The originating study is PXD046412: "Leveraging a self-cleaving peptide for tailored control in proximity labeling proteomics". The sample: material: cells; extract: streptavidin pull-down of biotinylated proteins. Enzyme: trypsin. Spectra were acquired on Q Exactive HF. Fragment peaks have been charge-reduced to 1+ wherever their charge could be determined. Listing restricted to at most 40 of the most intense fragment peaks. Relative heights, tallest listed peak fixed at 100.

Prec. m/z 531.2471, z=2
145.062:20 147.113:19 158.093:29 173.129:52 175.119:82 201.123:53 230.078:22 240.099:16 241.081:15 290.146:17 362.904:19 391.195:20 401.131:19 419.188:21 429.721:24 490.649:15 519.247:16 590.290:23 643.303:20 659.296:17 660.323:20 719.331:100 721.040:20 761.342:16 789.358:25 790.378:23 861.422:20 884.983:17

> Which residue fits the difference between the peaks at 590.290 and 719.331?
Gap of 129.041 observed, consistent with residue mass 129.043 for glutamate (E).

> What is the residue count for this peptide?
10 residues long.

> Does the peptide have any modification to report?
No, there is none to report.

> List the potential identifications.
GGDIEAQSER
Confidence: 99%

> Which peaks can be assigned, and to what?
175.119 → y1 +R
391.195 → y3 +SE
519.247 → y4 +Q
590.290 → y5 +A
719.331 → y6 +E
230.078 → b3 +GGD
158.093 → y1-NH3

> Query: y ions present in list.
y1, y3, y4, y5 and y6.

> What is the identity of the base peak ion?
m/z 719.331 is due to y6, that is, the last 6 residues (EAQSER), charge 1+.

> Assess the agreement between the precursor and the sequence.
The calculated m/z equals 531.2465; accordingly, the error equals +1.1 ppm.